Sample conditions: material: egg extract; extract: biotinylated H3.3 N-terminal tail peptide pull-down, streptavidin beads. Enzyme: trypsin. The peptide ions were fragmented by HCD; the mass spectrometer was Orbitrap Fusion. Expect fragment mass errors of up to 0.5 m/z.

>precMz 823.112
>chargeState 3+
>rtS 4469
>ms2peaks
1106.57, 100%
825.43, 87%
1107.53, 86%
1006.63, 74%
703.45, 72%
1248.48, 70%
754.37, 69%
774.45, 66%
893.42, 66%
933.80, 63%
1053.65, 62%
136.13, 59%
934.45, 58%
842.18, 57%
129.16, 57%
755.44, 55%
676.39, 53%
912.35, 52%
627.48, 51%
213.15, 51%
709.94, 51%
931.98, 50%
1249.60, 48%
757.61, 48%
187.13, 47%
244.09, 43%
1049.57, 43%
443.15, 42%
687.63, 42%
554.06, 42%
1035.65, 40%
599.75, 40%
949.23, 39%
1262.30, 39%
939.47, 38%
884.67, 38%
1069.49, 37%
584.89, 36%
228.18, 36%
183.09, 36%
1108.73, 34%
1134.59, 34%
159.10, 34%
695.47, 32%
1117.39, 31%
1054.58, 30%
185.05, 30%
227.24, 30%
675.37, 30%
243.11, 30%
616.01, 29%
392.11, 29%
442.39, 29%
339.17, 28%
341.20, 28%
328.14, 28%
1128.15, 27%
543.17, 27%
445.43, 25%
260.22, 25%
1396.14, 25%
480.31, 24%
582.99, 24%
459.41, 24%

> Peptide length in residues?
It contains 22 residues.

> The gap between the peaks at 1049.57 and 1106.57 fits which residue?
Gap of 57.00 observed, consistent with residue mass 57.02 for glycine (G).

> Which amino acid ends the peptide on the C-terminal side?
Lysine [K].

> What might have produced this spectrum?
  VLDELHGELQNIGFQVETIGKK	99%

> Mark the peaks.
- a2, 185.05
- b2, 213.15
- b3, 328.14
- y4 or y12 3+, 445.43
- b11-H2O 2+, 616.01
- y6, 675.37
- b13 2+, 709.94
- y7, 774.45
- b8, 893.42
- y9, 1049.57
- y10, 1106.57
- y10 isotope, 1107.53
- y20 2+, 1128.15
- b10, 1134.59

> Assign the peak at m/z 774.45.
The peak at m/z 774.45 is the ion y7, which here means the last 7 residues (VETIGKK), charge 1+.

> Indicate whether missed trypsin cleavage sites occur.
n = 1; after K21.

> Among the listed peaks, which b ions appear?
b2, b3, b8, b10 and b13.